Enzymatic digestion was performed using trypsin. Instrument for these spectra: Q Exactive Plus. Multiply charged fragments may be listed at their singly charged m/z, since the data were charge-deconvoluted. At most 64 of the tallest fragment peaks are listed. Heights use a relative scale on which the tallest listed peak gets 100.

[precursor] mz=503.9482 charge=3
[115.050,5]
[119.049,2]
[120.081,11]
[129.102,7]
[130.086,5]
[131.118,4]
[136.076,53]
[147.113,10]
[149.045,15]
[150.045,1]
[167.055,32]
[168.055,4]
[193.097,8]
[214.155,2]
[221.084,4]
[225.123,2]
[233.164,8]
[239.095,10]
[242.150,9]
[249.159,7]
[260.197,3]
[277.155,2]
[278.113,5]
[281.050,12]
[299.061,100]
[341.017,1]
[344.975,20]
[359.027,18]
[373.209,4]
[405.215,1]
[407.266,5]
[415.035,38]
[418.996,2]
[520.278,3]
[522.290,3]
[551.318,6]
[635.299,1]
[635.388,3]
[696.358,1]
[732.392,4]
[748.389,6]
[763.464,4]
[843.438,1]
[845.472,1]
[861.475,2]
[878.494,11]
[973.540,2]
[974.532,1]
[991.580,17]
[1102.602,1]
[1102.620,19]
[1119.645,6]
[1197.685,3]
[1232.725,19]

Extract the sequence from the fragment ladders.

The precursor ion at m/z 503.9482 carries charge 3+, so its neutral mass is 1508.823 Da.

y series, read from the C-terminus, starting from water plus a proton (19.018):
y1 147.113: +128.095 = K
y2 260.197: +113.084 = L/I
y3 407.266: +147.069 = F
y4 522.290: +115.024 = D
y6 763.464: +241.174 = a gap that could be K + L/I
y7 878.494: +115.030 = D
y8 991.580: +113.086 = L/I
y9 1119.645: +128.065 = Q
y10 1232.725: +113.080 = L/I
Difference between MH+ and the last y ion: 277.11 = a gap that could be N + Y

b ladder from the N-terminus, baseline proton = 1.007:
b 115.050: +114.043 = a mass that would fit N, or G + G
b 278.113: +163.063 = Y

Combined: <114.043>YLQLD<241.174>DFLK. These steps give only the mass of each gap. Each L may be isoleucine.

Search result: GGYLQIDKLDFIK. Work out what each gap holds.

The gap of 114.043 is GG, calculated 114.043.
The gap of 241.174 is KL, calculated 241.179.
Total: 1508.824 Da calculated, 1508.823 Da from the precursor.

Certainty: near certain
Peak labels: b2 at 115.050, imm F at 120.081, y1-H2O at 129.102, y1-NH3 at 130.086, imm Y at 136.076, y1 at 147.113, y2 at 260.197, b3 at 278.113, internal YLQ at 405.215, y3 at 407.266, y4 at 522.290, y9-H2O 2+ at 551.318, y6 at 763.464, y7-NH3 at 861.475, y7 at 878.494, y8 at 991.580, y9-NH3 at 1102.620, y9 at 1119.645, y10 at 1232.725